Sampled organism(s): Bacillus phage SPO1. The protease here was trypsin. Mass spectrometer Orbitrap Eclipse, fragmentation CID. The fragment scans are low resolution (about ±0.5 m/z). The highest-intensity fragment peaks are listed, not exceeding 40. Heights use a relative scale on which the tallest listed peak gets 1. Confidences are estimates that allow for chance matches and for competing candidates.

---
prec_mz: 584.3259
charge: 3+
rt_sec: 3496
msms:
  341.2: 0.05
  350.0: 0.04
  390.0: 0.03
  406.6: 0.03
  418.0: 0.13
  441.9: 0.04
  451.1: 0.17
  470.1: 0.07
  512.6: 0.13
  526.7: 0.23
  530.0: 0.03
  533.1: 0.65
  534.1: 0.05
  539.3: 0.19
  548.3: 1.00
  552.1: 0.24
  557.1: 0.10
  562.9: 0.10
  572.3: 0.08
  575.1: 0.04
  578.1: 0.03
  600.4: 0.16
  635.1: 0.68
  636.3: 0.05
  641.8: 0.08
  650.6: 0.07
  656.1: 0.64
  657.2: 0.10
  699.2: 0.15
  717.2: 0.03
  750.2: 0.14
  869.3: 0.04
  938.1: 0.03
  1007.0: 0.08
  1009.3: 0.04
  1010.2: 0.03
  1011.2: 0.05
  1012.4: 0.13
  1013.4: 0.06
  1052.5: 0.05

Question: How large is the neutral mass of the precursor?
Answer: Subtract 1.00728 from the m/z and multiply the result by 3: 1749.956 Da.

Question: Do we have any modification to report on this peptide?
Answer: Yes, report a TMTpro tag on the N-terminus, oxidation on M8 and a TMTpro tag on K10.

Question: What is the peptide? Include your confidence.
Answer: (tmtpro)-HDVPEGIM(ox)TK(tmtpro) (prob. 99%)

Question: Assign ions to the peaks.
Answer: y7 2+ (548.3) | b3 (656.1) | y2 (552.1) | b7 2+ (526.7) | y7-H2O 2+ (539.3) | y1 (451.1) | b8 2+ (600.4) | y3 (699.2) | b3 13C (657.2) | b2 (557.1) | b9-H2O 2+ (641.8) | b6 2+ (470.1) | b9 2+ (650.6) | b7 (1052.5) | y3 2+ (350.0) | y5 (869.3) | y4 2+ (406.6)